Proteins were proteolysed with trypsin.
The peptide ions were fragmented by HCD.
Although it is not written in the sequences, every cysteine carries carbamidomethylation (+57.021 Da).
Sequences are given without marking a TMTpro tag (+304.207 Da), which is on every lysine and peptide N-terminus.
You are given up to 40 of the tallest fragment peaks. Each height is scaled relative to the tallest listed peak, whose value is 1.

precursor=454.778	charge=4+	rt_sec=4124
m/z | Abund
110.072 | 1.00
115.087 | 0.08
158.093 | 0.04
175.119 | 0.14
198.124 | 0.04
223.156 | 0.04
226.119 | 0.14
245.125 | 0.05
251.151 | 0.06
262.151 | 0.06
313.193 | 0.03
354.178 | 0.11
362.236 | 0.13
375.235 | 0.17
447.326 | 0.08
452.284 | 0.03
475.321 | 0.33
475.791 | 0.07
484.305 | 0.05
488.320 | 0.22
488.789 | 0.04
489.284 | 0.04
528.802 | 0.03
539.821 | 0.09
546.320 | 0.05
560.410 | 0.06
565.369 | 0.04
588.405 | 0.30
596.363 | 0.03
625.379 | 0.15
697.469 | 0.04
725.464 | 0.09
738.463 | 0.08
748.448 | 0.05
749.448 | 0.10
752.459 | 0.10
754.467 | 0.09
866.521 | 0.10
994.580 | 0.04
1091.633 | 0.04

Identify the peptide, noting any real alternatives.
{"GLLHPQQLHLLSR": "confident, 99%"}

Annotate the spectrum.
{"imm. H": 110.072, "y1-NH3": 158.093, "y1": 175.119, "PQ-CO internal": 198.124, "LH-CO internal": 223.156, "PQ internal": 226.119, "y2-NH3": 245.125, "LH internal": 251.151, "y2": 262.151, "y5^2": 313.193, "PQQ internal": 354.178, "b1": 362.236, "y3": 375.235, "a2": 447.326, "b2": 475.321, "b6^2": 475.791, "y4": 488.320, "y8-H2O^2": 488.789, "y8-NH3^2": 489.284, "b7^2": 539.821, "y9^2": 546.320, "a3": 560.410, "b3": 588.405, "b8^2": 596.363, "y5": 625.379, "a4": 697.469, "b4": 725.464, "y6": 738.463, "y7": 866.521, "y8": 994.580, "y9": 1091.633}

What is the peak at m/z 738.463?
Identity of m/z 738.463: y6 - the last 6 residues (LHLLSR), charge 1+.